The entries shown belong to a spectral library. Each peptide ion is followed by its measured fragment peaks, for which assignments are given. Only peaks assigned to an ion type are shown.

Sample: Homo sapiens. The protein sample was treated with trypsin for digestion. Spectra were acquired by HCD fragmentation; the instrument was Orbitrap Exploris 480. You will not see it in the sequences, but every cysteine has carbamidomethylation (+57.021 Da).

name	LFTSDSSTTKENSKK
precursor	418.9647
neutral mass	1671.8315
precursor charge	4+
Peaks
129.102 | 1.000 y(1)-H2O
120.081 | 0.946 imm F
233.164 | 0.396 a(2)
147.113 | 0.373 y(1)
130.086 | 0.285 y(1)-NH3
656.324 | 0.267 y(12) 2+
605.320 | 0.200 y(5)
261.159 | 0.173 b(2)
555.297 | 0.160 y(10) 2+
468.259 | 0.155 y(8) 2+
834.466 | 0.131 y(7)
END
Probability: 99%

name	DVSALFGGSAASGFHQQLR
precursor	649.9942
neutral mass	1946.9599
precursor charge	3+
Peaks
187.108 | 1.000 a(2)
972.500 | 0.537 y(8)
658.327 | 0.447 y(13) 2+
215.103 | 0.425 b(2)
731.863 | 0.419 y(14) 2+
355.161 | 0.387 b(4)-H2O
1043.537 | 0.366 y(9)
284.124 | 0.354 b(3)-H2O
885.469 | 0.316 y(7)
681.377 | 0.256 y(5)
120.081 | 0.242 imm F
1315.651 | 0.234 y(13)
544.320 | 0.198 y(4)
159.076 | 0.164 internal SA
302.135 | 0.160 b(3)
1114.575 | 0.156 y(10)
373.171 | 0.156 b(4)
272.160 | 0.149 internal SAL
175.119 | 0.137 y(1)
629.818 | 0.132 y(12) 2+
486.754 | 0.113 y(8) 2+
828.446 | 0.112 y(6)
233.165 | 0.103 internal LF-CO
601.308 | 0.101 y(11) 2+
522.273 | 0.100 y(9) 2+
416.262 | 0.094 y(3)
557.793 | 0.088 y(10) 2+
788.403 | 0.085 y(15) 2+
486.257 | 0.075 b(5)
1258.630 | 0.073 y(12)
288.202 | 0.073 y(2)
1201.614 | 0.065 y(11)
723.353 | 0.064 y(14)-NH3 2+
131.082 | 0.063 internal SA-CO
722.855 | 0.062 y(14)-H2O 2+
273.119 | 0.058 internal GGSA
1462.726 | 0.050 y(14)
868.437 | 0.050 y(7)-NH3
262.119 | 0.049 internal FGG
202.082 | 0.047 internal GGS
205.097 | 0.042 internal FG
261.159 | 0.041 internal LF
341.193 | 0.041 y(5) 2+
157.133 | 0.041 internal AL-CO
867.444 | 0.039 y(17) 2+
185.128 | 0.034 internal AL
184.072 | 0.032 internal GGS-H2O
443.238 | 0.027 y(7) 2+
458.261 | 0.027 a(5)
664.351 | 0.026 y(5)-NH3
END
Probability: 99%

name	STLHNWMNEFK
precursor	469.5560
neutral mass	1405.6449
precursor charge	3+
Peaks
161.092 | 1.000 a(2)
120.081 | 0.944 imm F
189.087 | 0.775 b(2)
294.181 | 0.772 y(2)
159.092 | 0.633 imm W
537.266 | 0.611 y(4)
129.102 | 0.574 y(1)-H2O
251.150 | 0.558 internal LH
284.160 | 0.522 b(3)-H2O
147.113 | 0.516 y(1)
968.427 | 0.513 y(7)
130.086 | 0.363 y(1)-NH3
171.076 | 0.346 b(2)-H2O
668.308 | 0.341 y(5)
244.092 | 0.313 internal NE
252.109 | 0.295 internal HN
187.144 | 0.275 internal TL-CO
854.380 | 0.203 y(6)
405.217 | 0.171 y(3)-H2O
739.348 | 0.151 b(6)
223.156 | 0.144 internal LH-CO
365.193 | 0.144 internal LHN
391.161 | 0.128 internal NEF
276.171 | 0.121 y(2)-H2O
520.236 | 0.118 y(4)-NH3
215.139 | 0.114 internal TL
439.229 | 0.110 b(4)
375.134 | 0.102 internal MNE
423.224 | 0.101 y(3)
302.171 | 0.100 b(3)
610.290 | 0.097 y(9) 2+ isotope
609.790 | 0.097 y(9) 2+
711.357 | 0.093 a(6)
216.098 | 0.090 internal NE-CO
544.732 | 0.087 y(8)-NH3 2+
246.090 | 0.080 internal MN
551.274 | 0.080 internal LHNW
197.128 | 0.079 internal TL-H2O
226.082 | 0.071 internal NE-H2O
951.402 | 0.069 y(7)-NH3
273.135 | 0.065 internal NW-CO
411.234 | 0.062 a(4)
535.257 | 0.059 b(5)-H2O
301.129 | 0.059 internal NW
721.338 | 0.057 b(6)-H2O
432.173 | 0.055 internal NWM
660.311 | 0.054 y(10) 2+
466.240 | 0.050 internal TLHN
END
Probability: 99%